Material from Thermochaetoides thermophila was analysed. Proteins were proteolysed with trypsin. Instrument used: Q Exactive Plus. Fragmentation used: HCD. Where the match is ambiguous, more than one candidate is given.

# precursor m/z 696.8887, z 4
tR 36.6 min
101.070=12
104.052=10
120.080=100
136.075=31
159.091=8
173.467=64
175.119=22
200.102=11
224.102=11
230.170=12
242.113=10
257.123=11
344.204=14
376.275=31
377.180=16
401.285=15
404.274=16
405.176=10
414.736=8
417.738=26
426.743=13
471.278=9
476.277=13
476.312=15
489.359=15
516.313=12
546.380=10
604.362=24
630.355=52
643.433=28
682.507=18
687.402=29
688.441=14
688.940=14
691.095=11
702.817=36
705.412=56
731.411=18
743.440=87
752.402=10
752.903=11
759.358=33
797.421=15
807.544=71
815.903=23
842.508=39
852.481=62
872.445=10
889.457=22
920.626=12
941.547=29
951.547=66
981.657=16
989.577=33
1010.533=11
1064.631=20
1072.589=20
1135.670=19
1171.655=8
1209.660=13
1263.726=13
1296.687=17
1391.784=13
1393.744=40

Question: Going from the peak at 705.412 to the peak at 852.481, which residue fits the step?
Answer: The difference is 147.069, which corresponds to phenylalanine (F), residue mass 147.068.

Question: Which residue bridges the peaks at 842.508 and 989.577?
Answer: The gap amounts to 147.069; the matching residue is phenylalanine (F) at residue mass 147.068.

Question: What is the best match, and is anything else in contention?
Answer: [TMT6plex]-FVQTFVLAQQPSGYFVLNDILR
Probability correct: 99%

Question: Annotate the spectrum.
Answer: imm(F) = 120.080, y6 = 743.440, b6 = 951.547, b5 = 852.481, b4 = 705.412, y5 = 630.355, y12 = 1393.744, y7 = 842.508, y8 = 989.577, imm(Y) = 136.075, b4-H2O = 687.402, b3 = 604.362, y1 = 175.119, b7 = 1064.631, b8 = 1135.670, y11 = 1296.687, int(QTF) = 377.180, y3 = 401.285, b10 = 1391.784, y10 = 1209.660, b9 = 1263.726, cleaved tag = 230.170, imm(Q) = 101.070, y4 = 516.313, int(QQ) = 257.123, y13-H2O²⁺ 13C = 752.903, int(AQ) = 200.102, int(PSG-H2O) = 224.102, int(PSG) = 242.113, int(PSGY) = 405.176, y13-H2O²⁺ = 752.402

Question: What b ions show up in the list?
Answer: b3, b4, b5, b6, b7, b8, b9 and b10.